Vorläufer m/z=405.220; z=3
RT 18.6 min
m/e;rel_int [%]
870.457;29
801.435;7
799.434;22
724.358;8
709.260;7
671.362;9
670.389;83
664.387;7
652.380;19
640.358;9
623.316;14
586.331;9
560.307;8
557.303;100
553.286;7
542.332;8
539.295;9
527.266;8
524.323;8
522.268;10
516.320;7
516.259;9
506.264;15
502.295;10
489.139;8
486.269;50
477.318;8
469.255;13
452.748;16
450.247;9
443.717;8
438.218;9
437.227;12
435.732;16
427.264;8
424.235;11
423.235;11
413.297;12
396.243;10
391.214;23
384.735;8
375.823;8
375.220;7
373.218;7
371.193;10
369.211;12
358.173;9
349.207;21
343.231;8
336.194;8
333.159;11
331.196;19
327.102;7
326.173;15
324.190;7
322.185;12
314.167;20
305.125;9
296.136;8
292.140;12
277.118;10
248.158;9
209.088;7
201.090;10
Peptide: ETIAEIAHTTK 99%
Mods: none
Molecular formula: C52H88N14O19
Monoisotopic mass: 1212.6350 Da
Share of listed intensity explained: 51%
Cleavages seen: 7 of 10
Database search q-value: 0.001
Observed mass: 1212.638 Da
Cleavage: one end was not made by the enzyme
Residues the ladder does not order: E1-I3, T10-K11
What each peak is:
m/z 248.158: y2 +TK
m/z 349.207: y3 +T
m/z 486.269: y4 +H
m/z 557.303: y5 +A
m/z 670.389: y6 +I
m/z 799.434: y7 +E
m/z 870.457: y8 +A
m/z 435.732: y8^2+
m/z 331.196: y3-H2O
m/z 539.295: y5-H2O
m/z 652.380: y6-H2O
m/z 391.214: y7-H2O^2+
m/z 326.173: b3-H2O
m/z 314.167: internal-IAE
m/z 322.185: internal-IAH
m/z 423.235: internal-IAHT

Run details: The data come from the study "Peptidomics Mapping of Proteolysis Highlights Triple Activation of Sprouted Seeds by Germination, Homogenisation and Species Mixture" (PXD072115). Data acquired on timsTOF Pro.